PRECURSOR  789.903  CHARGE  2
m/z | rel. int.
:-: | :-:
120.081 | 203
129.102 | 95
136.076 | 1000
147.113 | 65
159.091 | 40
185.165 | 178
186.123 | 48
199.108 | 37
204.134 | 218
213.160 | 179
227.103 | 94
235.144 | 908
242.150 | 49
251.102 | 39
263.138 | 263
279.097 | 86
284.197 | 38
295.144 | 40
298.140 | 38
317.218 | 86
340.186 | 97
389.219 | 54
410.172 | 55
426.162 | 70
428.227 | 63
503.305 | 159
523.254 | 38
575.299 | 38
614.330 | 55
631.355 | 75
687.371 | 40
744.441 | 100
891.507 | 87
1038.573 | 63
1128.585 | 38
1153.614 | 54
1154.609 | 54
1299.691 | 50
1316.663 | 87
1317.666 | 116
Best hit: YVYDFFLQWIGK (very strong)
Molecular formula: C81H107N15O18
Bonds covered: 8 of 11
Protein match: Cytochrome P450 4B1 (Cyp4b1, Q64462)
Residues: 113-124
Organism: Mus musculus
Observed mass: 1577.791 Da
Cleavage: one end was not made by the enzyme
Residues the ladder does not order: Y1-V2, Y3-D4, Q8-W9
Marked peaks:
136.076 → imm. Y
235.144 → a2
263.138 → b2
204.134 → y2
120.081 → imm. F
1317.666 → y10 isotope
744.441 → y6
129.102 → y1-H2O
1316.663 → y10
891.507 → y7
279.097 → internal YD
317.218 → y3
631.355 → y5
147.113 → y1
1038.573 → y8
428.227 → internal LQW
614.330 → y5-NH3
410.172 → internal DFF
389.219 → internal FLQ
242.150 → internal LQ
186.123 → y2-H2O
159.091 → imm. W
295.144 → internal FF
251.102 → internal YD-CO
575.299 → internal FLQW
523.254 → internal DFFL

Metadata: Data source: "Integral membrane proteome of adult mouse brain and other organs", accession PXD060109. In terms of species, the sample is from Mus musculus. Sample conditions: genotype: wild type; material: kidney; extract: integral membrane fraction (carbonate-extracted); time: adult. The peptides result from digestion with trypsin.